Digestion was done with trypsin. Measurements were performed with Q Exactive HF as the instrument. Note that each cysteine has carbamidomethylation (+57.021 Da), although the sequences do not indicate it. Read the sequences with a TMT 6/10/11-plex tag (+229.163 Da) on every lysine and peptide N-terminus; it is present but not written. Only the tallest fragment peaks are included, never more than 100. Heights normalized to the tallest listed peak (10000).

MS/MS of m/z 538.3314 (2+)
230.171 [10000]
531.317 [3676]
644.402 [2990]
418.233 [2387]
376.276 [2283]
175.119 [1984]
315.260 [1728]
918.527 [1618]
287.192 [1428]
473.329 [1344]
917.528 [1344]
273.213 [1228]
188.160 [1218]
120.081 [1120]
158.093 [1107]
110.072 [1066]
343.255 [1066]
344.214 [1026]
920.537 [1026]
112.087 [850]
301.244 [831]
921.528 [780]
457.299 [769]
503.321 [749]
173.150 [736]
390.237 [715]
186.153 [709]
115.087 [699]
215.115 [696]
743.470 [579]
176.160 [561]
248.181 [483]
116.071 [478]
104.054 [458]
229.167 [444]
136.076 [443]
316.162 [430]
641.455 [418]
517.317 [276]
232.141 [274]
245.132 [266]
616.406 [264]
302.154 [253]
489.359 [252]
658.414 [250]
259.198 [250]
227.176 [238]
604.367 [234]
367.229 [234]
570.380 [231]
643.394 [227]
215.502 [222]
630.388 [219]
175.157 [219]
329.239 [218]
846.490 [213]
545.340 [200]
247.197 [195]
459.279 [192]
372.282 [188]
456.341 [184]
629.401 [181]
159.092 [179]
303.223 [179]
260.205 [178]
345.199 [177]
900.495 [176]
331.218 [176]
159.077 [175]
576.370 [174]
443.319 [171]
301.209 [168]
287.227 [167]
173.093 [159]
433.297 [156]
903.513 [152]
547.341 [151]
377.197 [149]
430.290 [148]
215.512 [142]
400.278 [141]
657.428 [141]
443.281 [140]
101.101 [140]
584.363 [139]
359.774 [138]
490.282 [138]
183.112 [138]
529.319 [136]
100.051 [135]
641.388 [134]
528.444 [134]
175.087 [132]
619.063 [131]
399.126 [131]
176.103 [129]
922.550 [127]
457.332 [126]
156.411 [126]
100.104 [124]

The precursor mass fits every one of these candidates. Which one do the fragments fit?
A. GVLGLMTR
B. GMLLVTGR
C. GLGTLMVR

B

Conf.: secure, 99%
Identified fragments:
ion	m/z
immonium M	104.054
immonium R-17	112.087
y1-17	158.093
y1	175.119
y2-17	215.115
whole tag	230.171
y2	232.141
a1	259.198
b1	287.192
y3-17	316.162
a2	390.237
b2	418.233
a3	503.321
precursor-18(2+)	529.319
b3	531.317
y5	545.340
a4	616.406
b4	644.402
b5	743.470